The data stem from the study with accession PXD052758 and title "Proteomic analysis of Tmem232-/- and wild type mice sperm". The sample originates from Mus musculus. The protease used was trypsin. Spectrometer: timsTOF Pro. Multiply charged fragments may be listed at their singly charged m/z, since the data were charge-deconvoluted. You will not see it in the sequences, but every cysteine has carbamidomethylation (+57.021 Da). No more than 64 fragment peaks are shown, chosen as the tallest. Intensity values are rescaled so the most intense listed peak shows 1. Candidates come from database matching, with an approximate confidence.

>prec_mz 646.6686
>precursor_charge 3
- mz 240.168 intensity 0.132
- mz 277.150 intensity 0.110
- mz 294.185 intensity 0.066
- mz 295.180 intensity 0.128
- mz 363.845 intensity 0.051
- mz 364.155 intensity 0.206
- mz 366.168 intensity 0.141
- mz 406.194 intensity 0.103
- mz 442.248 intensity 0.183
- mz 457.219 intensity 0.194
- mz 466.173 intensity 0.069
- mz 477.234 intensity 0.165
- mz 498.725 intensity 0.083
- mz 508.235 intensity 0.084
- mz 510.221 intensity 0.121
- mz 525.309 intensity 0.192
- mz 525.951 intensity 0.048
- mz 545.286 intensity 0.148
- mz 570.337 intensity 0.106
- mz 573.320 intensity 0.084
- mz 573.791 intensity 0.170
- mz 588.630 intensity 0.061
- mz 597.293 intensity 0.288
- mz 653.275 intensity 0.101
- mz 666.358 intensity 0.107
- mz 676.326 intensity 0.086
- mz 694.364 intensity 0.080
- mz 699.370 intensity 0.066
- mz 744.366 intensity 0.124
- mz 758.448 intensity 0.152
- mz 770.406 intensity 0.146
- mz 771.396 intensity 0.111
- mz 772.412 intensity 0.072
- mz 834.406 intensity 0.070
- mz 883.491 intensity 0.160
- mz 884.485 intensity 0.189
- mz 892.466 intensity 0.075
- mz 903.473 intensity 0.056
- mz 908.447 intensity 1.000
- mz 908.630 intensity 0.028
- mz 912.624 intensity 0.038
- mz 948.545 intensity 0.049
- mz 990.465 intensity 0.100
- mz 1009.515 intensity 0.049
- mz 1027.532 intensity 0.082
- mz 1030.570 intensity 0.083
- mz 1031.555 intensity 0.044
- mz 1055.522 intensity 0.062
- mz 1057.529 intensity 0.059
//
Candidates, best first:
  VRPEDPVDFLAEYLFK 99%
Modifications: none
Chemical formula: C92H136N20O26
Precursor error: -4.9 ppm
Bonds covered: 8 of 15
From protein: Adenylate kinase 7 (Ak7, Q9D2H2)
Neutral mass: 1936.984 Da
Peaks accounted for: 294.19 = y2, 570.34 = y4, 699.37 = y5, 770.41 = y6, 883.49 = y7, 442.25 = y7^2+, 1030.57 = y8, 597.29 = b5, 694.36 = b6, 908.45 = b8, 1055.52 = b9, 277.15 = y2-NH3, 676.33 = b12-NH3^2+, 666.36 = a6, 406.19 = internal EYL, 477.23 = internal LAEY, 653.28 = internal PEDPVD